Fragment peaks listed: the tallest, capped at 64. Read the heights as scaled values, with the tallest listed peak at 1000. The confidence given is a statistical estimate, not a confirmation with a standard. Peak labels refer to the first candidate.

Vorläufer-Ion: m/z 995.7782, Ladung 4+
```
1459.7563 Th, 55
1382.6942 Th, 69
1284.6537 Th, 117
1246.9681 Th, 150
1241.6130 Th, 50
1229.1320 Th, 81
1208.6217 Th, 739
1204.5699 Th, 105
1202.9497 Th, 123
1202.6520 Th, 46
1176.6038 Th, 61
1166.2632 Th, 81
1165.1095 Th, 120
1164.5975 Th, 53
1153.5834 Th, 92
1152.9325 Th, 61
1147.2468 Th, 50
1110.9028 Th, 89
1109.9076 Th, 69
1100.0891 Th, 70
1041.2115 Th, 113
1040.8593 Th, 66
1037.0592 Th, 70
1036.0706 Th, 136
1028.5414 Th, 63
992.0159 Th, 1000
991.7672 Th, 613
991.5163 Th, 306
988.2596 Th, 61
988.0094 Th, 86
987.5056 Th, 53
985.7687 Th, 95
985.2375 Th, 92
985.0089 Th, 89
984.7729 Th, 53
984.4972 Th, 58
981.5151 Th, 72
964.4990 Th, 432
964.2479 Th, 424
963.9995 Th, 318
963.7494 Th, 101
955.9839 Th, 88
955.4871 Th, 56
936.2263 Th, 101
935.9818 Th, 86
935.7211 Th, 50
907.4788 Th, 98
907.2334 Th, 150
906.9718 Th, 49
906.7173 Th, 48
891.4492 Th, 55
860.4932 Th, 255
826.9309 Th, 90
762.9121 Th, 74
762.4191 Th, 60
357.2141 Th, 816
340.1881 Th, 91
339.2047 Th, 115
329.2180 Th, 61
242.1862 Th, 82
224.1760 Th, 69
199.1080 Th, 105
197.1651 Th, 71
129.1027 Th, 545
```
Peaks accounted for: {"y7": 860.49, "y15^2": 907.48, "y18^2 +GSI": 1036.07, "y19^2 +Q": 1100.09, "y20^2 +E": 1164.60, "y21^2 +E": 1229.13, "y29^3": 1109.91, "y32^3 +PAQ": 1208.62, "y32^4": 906.72, "y33^3 +D": 1246.97, "y34^3 +L": 1284.65, "y34^4": 963.75, "b2 +KL": 242.19, "b3 +D": 357.21, "b14^2": 762.42, "b15^2 +E": 826.93, "b16^2 +E": 891.45, "b17^2 +Q": 955.49, "b25^2": 1382.69, "b28^3 +QID": 1040.86, "y1-H2O": 129.10, "b2-H2O": 224.18, "b3-H2O": 339.20, "b3-NH3": 340.19, "a3": 329.22, "parent-NH3^4": 991.52, "y32^4 iso1": 906.97, "b17^2 iso1": 955.98, "y34^4 iso1": 964.00, "y34^4 iso2": 964.25, "y34^4 iso3": 964.50, "parent-NH3^4 iso1": 991.77, "parent-NH3^4 iso2": 992.02, "y20^2 iso1": 1165.11}
ID: KLDPAQSASRENLLEEQGSIALRQEQIDNQTRITK (probable)
Cleavages seen: 11 of 34
Species: Homo sapiens
Measured neutral mass: 3979.084 Da
Order not fixed by the main ion series: P4-Q6, S7-L14, G18-I20, A21-E25, Q26-D28, N29-K35

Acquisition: The biological source of the sample is Homo sapiens. Conditions of this sample: method: Q Exactive, LC-MS/MS. Digestion enzyme: trypsin. Fragmented by HCD.